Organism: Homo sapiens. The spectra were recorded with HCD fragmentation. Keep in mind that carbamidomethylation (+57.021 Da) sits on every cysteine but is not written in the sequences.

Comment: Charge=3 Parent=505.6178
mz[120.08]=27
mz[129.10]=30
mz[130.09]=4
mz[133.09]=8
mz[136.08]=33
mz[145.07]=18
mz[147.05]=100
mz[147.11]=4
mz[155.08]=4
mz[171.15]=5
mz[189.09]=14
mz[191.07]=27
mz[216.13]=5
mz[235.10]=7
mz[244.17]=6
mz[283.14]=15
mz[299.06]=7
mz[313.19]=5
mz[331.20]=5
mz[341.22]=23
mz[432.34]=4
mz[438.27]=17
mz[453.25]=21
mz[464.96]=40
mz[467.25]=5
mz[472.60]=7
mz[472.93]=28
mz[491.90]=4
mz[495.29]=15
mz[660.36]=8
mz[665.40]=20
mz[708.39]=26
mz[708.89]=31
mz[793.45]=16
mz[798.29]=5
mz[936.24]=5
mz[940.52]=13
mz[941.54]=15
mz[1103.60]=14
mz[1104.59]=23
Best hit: [+43.0058]-LVRYFQGLGPPPK (confidence 0.90)
Calculated mass: 1513.8405 Da | Precursor mass error: -5.9 ppm | Explained intensity: 34% | Backbone bonds with an ion: 9 of 12 | Protein's organism: Homo sapiens
Peak identities: 120.08 immonium F; 129.10 a1; 130.09 y1-NH3; 136.08 immonium Y; 147.11 y1; 244.17 y2; 341.22 y3; 438.27 y4; 495.29 y5; 665.40 y7; 793.45 y8; 940.52 y9; 1103.60 y10